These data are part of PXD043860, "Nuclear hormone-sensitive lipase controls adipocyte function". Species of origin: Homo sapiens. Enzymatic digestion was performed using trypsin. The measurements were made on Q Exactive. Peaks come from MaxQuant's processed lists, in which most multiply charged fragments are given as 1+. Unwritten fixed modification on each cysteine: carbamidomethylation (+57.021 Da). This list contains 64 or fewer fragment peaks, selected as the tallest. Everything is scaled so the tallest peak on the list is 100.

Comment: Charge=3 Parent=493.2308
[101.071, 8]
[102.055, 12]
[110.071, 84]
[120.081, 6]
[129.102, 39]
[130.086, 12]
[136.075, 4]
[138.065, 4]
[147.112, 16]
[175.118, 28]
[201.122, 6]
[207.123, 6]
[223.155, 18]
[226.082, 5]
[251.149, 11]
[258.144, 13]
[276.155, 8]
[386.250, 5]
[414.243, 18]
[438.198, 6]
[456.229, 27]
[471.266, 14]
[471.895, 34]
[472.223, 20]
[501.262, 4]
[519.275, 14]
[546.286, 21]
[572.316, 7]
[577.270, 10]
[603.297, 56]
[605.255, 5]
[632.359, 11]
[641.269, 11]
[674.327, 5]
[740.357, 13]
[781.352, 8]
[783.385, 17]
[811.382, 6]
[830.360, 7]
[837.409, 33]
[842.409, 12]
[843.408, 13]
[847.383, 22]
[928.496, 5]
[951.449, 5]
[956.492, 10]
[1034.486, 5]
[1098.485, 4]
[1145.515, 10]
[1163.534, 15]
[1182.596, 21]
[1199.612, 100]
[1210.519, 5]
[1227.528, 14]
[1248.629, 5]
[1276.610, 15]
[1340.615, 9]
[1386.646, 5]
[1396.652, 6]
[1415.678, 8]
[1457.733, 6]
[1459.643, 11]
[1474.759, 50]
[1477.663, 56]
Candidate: HLEM[+15.9949]NPHFGSHR
Certainty: 99%
Error: +1.7 ppm | Share of listed intensity explained: 46% | Backbone bonds with an ion: 9 of 11 | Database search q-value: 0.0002 | Organism: Homo sapiens | Neutral mass: 1476.671 Da | Residues the ladder does not order: G9-H11
Peak identities:
y1: 175.118
y4: 456.229
y5: 603.297
y6: 740.357
y7: 837.409
y8: 951.449
y9: 1098.485
y10: 1227.528
y11: 1340.615
b2: 251.149
b5: 641.269
b7^2: 438.198
y9-CH4SO: 1034.486
y10-CH4SO: 1163.534
y11-CH4SO: 1276.610
b5-CH4SO: 577.270
b6-CH4SO: 674.327
b7-CH4SO: 811.382
a2: 223.155
prec-CH4SO^3: 471.895
prec: 1477.663
imm(E): 102.055
imm(H): 110.071
imm(F): 120.081